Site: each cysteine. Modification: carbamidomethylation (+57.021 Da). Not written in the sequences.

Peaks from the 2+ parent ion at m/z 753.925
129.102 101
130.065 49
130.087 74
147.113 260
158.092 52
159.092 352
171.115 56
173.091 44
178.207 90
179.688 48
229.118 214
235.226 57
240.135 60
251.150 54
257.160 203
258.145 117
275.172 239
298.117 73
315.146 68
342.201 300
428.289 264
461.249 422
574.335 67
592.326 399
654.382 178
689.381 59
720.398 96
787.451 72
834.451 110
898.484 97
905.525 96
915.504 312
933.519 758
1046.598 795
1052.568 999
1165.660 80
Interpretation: IDIIHQNVIWQK (99%)
Formula: C70H111N19O18 | Calculated mass: 1505.8354 Da | Matched intensity: 80% | Bonds covered: 10 of 11 | Source protein: Large ribosomal subunit protein uL4m (LOC113497612, A0A7E5VXE2) | Taxon: Trichoplusia ni | Order not fixed by the main ion series: I1-D2
Assignments:
129.102  y1-H2O
130.087  y1-NH3
147.113  y1
159.092  imm W
229.118  b2
251.150  internal IH
257.160  y2-H2O
258.145  y2-NH3
275.172  y2
315.146  internal WQ
342.201  b3
461.249  y3
574.335  y4
720.398  b6
787.451  y6
834.451  b7
898.484  y7-NH3
905.525  a8
915.504  y7
933.519  b8
1046.598  b9
1052.568  y8
1165.660  y9

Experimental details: The study's record names Spodoptera frugiperda and Trichoplusia ni. Recorded for this sample: strain: High Five; material: cells; extract: tryptic peptides, high pH reversed-phase prefractionated; method: MaxQuant Andromeda peak list, HCD FTMS. Peptides were generated by digestion with trypsin. The software merged each recognised isotope cluster into one peak at charge 1.